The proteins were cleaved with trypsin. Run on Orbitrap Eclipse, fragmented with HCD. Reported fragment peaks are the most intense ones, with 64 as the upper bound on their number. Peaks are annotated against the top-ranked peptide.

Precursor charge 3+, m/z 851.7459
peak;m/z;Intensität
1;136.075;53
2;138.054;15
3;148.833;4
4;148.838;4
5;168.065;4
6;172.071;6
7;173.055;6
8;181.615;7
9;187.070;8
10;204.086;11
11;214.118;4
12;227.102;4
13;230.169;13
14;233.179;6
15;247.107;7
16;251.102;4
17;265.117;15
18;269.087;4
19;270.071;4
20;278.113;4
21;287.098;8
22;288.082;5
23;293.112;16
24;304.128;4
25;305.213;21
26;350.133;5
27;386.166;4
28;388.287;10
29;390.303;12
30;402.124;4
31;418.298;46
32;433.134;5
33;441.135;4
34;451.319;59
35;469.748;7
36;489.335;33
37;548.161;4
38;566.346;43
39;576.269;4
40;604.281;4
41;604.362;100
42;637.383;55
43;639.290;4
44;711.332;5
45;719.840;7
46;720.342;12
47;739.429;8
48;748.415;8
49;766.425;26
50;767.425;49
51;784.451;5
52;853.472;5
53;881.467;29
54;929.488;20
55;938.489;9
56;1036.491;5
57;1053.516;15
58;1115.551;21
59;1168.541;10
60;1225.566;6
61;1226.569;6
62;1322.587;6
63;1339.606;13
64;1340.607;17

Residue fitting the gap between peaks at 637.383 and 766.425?
Difference 129.042, in line with glutamate (E) (residue mass 129.043).

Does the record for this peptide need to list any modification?
Yep: a TMTpro tag on the N-terminus and a TMTpro tag on K18.

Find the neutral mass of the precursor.
2552.216 Da = 3 × (m/z − 1.00728).

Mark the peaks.
451.319  y1 +K[TMTpro]
566.346  y2 +D
637.383  y3 +A
766.425  y4 +E
929.488  y5 +Y
1115.551  y7 +GE
418.298  b1 +[TMTpro]-L
489.335  b2 +A
604.362  b3 +D
767.425  b4 +Y
881.467  b5 +N
938.489  b6 +G
1053.516  b7 +D
1168.541  b8 +D
1225.566  b9 +G
1339.606  b10 +N
748.415  y4-H2O
1036.491  b7-NH3
1322.587  b10-NH3
390.303  a1
739.429  a4
853.472  a5
172.071  int NG
173.055  int GD
187.070  int AD
214.118  int NV
265.117  int EY-CO
278.113  int YN
287.098  int NGD
288.082  int GDD
293.112  int EY
350.133  int ADY
386.166  int DGNV
402.124  int NGDD
136.075  Y immonium
305.213  cleaved tag
1226.569  b9 iso1
1340.607  b10 iso1

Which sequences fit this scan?
[TMTpro]-LADYNGDDGNVGEYEADK[TMTpro]
ID confidence: almost certain

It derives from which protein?
Protein GOLM2 (GOLM2, Q6P4E1), residues 376 to 393.

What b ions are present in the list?
b1, b2, b3, b4, b5, b6, b7, b8, b9 and b10.